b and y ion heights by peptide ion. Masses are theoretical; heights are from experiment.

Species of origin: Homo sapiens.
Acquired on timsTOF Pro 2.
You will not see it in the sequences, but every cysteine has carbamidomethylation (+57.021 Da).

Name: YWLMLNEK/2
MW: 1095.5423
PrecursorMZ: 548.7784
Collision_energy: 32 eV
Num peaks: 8
276.155 114 y2+
350.150 370 b2+
390.198 364 y3+
463.234 267 b3+
503.282 710 y4+
634.323 440 y5+
747.407 999 y6+
933.486 145 y7+

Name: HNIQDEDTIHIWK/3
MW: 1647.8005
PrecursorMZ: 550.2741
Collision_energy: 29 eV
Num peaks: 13
477.202 958 b8++
493.252 557 b4+
583.335 546 y4+
602.273 744 b10++
608.279 603 b5+
642.815 999 y10++
658.815 619 b11++
699.357 562 y11++
737.321 640 b6+
751.855 728 b12++
797.467 603 y6+
852.348 364 b7+
912.494 479 y7+

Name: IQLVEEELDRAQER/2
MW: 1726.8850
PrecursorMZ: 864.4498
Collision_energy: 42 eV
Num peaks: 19
242.150 275 b2+
355.234 170 b3+
454.302 430 b4+
503.257 247 y4+
583.345 225 b5+
659.358 999 y5+
712.388 235 b6+
774.385 160 y6+
841.430 190 b7+
887.469 262 y7+
954.514 270 b8+
1016.512 90 y8+
1069.541 370 b9+
1145.555 165 y9+
1274.597 137 y10+
1373.666 152 y11+
1424.738 112 b12+
1486.750 172 y12+
1553.781 215 b13+